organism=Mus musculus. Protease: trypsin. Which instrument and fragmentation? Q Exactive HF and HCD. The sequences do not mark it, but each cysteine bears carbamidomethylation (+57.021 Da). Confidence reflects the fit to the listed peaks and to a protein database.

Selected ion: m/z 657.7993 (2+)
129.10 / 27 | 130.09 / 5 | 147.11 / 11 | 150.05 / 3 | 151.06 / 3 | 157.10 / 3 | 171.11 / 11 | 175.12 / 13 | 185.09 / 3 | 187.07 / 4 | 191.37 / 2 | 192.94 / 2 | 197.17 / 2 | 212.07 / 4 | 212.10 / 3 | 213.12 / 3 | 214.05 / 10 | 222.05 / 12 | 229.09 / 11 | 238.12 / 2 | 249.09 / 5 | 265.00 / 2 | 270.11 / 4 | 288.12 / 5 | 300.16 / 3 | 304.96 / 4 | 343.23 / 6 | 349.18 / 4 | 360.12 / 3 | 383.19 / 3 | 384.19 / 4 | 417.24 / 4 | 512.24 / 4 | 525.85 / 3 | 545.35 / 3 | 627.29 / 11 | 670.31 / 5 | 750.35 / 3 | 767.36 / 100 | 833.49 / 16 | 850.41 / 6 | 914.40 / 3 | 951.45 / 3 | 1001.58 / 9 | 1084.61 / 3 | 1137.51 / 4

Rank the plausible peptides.
IGETM[Oxidation]PSAYSSR (prob. 0.99)

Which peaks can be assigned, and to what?
157.10: PS-CO internal
171.11: b2+
175.12: y1+
185.09: PS internal
187.07: GE internal
249.09: TM[Oxidation] internal
270.11: GET-H2O internal
288.12: GET internal
300.16: b3+
349.18: y3+
383.19: b4-H2O+
384.19: y7++
512.24: y4+
670.31: y6+
767.36: y7+
914.40: y8+
951.45: y9-CH4SO+
1137.51: y11-CH4SO+